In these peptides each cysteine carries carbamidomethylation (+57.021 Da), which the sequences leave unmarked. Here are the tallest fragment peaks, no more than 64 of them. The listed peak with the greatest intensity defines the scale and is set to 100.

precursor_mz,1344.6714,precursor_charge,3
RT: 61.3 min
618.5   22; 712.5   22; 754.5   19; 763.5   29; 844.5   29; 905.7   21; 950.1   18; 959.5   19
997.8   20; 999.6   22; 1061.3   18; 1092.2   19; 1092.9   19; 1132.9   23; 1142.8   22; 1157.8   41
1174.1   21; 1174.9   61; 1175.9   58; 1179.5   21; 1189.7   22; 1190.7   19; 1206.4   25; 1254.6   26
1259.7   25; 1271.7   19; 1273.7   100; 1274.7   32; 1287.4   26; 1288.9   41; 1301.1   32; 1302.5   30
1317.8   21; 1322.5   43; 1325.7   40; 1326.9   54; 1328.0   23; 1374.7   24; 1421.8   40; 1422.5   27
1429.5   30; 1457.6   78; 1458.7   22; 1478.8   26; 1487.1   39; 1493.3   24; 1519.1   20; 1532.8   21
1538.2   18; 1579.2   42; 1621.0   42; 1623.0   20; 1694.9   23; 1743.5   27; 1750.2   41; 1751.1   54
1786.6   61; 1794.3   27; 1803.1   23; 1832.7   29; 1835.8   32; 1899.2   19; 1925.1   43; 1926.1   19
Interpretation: VIGVGGGGNNAVNRM(ox)IEN(deam)EVQ(deam)GVEYIAVNTDAQALNLSK
Estimated confidence: 30%
Could also be: VIGVGGGGN(deam)NAVNRM(ox)IENEVQ(deam)GVEYIAVNTDAQALNLSK, 10%; VIGVGGGGNNAVN(deam)RM(ox)IENEVQ(deam)GVEYIAVNTDAQALNLSK, 5%; VIGVGGGGNNAVNRM(ox)IEN(deam)EVQGVEYIAVN(deam)TDAQALNLSK, 5%
The doubt is over which residue is modified.
Peak identities, assuming the first: 763.5 -> b16^2 | 844.5 -> y8 | 950.1 -> b19^2 | 959.5 -> y9 | 999.6 -> b20^2 | 1092.9 -> b22^2 | 1174.9 -> y11 | 1189.7 -> y22^2 | 1273.7 -> y12 | 1274.7 -> y12 isotope | 1457.6 -> y14 | 1458.7 -> y14 isotope | 1487.1 -> b29^2 | 1621.0 -> y15 | 1750.2 -> y16 | 1751.1 -> y16 isotope | 1786.6 -> b35^2 | 1832.7 -> y35^2

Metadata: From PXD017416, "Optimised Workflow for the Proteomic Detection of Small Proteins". Species of origin: Bacillus subtilis subsp. subtilis str. 168. The sample: strain: 168 trp+; material: cells (intracellular proteins); extract: Lys-C digest; method: LTQ Orbitrap Elite, CID. The fragmentation method was CID. Fragments were measured at unit resolution, so match them within 0.5 m/z.